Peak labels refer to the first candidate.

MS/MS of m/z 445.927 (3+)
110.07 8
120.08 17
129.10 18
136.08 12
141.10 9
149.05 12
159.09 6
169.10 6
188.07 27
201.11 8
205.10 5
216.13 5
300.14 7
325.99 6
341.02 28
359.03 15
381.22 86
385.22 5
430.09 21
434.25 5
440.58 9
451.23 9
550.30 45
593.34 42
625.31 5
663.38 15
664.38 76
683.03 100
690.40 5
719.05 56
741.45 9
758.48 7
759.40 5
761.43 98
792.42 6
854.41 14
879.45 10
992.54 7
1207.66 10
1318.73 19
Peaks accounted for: 451.23 [y3 +REF]; 550.30 [y4 +V]; 663.38 [y5 +I]; 792.42 [y6 +E]; 879.45 [y7 +S]; 992.54 [y8 +L]; 1207.66 [y10 +SK]; 216.13 [b2 +KS]; 385.22 [b7-NH3 2+]; 120.08 [immonium F]
Best candidate: KSKLSEIVREF
P(correct): 0.99
Modified residues: none | Molecular formula: C60H102N16O18 | Monoisotopic mass: 1334.7558 Da | Share of listed intensity explained: 15% | Backbone bonds with an ion: 8 of 10

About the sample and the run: Taxon: Homo sapiens. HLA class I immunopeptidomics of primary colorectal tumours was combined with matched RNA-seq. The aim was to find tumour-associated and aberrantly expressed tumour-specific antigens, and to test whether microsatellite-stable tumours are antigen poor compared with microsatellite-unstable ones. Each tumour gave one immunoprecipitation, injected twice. Sample details: material: primary tumor tissue (colon); clinical group: colorectal adenocarcinoma; extract: HLA class I peptides (W6/32 immunoprecipitation). Protease treatment was omitted before the peptides were measured. These spectra were measured on Orbitrap Ascend.